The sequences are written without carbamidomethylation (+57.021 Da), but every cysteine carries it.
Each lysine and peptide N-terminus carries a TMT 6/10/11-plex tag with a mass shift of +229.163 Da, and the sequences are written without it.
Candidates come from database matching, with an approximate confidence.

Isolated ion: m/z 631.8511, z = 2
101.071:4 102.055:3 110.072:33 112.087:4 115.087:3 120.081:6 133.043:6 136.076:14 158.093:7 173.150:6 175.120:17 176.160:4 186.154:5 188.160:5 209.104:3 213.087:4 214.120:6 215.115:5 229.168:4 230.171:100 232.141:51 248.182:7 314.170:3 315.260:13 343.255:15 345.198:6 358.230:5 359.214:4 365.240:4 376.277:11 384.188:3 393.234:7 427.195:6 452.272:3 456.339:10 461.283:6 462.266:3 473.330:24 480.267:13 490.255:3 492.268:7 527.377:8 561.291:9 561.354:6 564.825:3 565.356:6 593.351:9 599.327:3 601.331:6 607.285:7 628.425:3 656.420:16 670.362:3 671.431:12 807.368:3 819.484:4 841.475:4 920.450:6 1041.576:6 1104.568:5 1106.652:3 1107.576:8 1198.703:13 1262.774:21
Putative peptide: ILAEYPDGR
Estimated probability: 99%
Modified residues: only the fixed ones; Theoretical neutral mass: 1261.6869 Da; Precursor mass error: +0.6 ppm; Matched intensity: 48%; Bond coverage: 7 of 8; Organism: Homo sapiens; Precursor neutral mass: 1261.688 Da
Fragment ions: 175.120 is y1, 232.141 is y2, 607.285 is y5, 807.368 is y7, 920.450 is y8, 343.255 is b1, 456.339 is b2, 527.377 is b3, 656.420 is b4, 819.484 is b5, 158.093 is y1-NH3, 215.115 is y2-NH3, 427.195 is y4-NH3, 315.260 is a1, 628.425 is a4, 314.170 is int LAE, 102.055 is imm. E, 112.087 is imm. R-NH3, 136.076 is imm. Y, 230.171 is intact tag

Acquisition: The analysed material came from Homo sapiens. The proteins underwent trypsin digestion. Instrument of acquisition: Q Exactive HF-X. Multiply charged fragments may be listed at their singly charged m/z, since the data were charge-deconvoluted.